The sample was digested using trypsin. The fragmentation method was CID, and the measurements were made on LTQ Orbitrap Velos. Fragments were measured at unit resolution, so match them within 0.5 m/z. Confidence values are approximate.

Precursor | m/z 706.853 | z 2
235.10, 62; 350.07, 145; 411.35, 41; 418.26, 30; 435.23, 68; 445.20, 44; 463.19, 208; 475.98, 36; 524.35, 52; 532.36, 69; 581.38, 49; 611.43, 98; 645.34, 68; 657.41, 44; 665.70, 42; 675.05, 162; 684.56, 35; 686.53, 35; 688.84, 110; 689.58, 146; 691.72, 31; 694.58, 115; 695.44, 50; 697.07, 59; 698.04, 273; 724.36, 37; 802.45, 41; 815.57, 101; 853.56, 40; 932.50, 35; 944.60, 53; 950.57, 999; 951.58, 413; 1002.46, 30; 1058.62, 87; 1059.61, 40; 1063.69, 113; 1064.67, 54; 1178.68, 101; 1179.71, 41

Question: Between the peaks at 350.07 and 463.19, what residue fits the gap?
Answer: That is a gap of 113.12, so it matches leucine or isoleucine (L/I) (residue mass 113.08).

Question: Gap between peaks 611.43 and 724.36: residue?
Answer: Gap 112.93: leucine or isoleucine (L/I), residue mass 113.08.

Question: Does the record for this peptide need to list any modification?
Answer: Yes. Modification entry: oxidation on M1.

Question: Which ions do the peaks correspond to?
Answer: 411.35 is y3; 524.35 is y4; 611.43 is y5; 724.36 is y6; 853.56 is y7; 950.57 is y8; 475.98 is y8(2+); 1063.69 is y9; 1178.68 is y10; 235.10 is b2; 350.07 is b3; 463.19 is b4; 802.45 is b7; 1002.46 is b9; 418.26 is y7-H2O(2+); 932.50 is y8-H2O; 445.20 is b4-H2O; 435.23 is a4; 698.04 is prec-H2O(2+); 951.58 is y8 isotope; 1064.67 is y9 isotope; 1179.71 is y10 isotope

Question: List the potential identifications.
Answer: M[Oxidation]SDLPELSLYTK (confident)

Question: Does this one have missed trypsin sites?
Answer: None present.

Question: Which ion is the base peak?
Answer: Ion y8 is the peak at m/z 950.57: the last 8 residues (PELSLYTK), charge 1+.

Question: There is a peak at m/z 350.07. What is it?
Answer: m/z 350.07 represents b3, namely the first 3 residues (MSD), charge 1+.